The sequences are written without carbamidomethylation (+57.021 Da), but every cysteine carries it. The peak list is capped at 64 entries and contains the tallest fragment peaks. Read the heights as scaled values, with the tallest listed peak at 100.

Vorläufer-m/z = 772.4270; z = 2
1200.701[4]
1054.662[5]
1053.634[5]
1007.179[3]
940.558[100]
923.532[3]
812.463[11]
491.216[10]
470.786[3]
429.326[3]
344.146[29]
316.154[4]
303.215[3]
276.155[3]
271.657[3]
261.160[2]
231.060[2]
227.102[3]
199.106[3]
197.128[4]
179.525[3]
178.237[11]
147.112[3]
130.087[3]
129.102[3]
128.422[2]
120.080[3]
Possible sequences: {"DDIFLPVLNVDRK": 0.99}
Modified residues: none | Elemental formula: C70H114N18O21 | Monoisotopic mass: 1542.8406 Da | Error: -0.7 ppm | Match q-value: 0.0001 | Protein: Exopolyphosphatase PRUNE1 (LOC113491632, A0A7E5V895) | Location: 69-81 | Measured neutral mass: 1542.839 Da | Order taken from the database: P6-D11
Matched peaks:
147.112  y1
303.215  y2
940.558  y8
470.786  y8^2+
1053.634  y9
1200.701  y10
231.060  b2
344.146  b3
491.216  b4
129.102  y1-18
130.087  y1-17
923.532  y8-17
316.154  a3
197.128  int(PV)
261.160  int(IF)
120.080  immonium F

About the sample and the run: Species in the dataset: Spodoptera frugiperda and Trichoplusia ni. Peptides were produced with trypsin as the protease. The peak lists were processed by MaxQuant, which moves fragments of known charge to their 1+ m/z.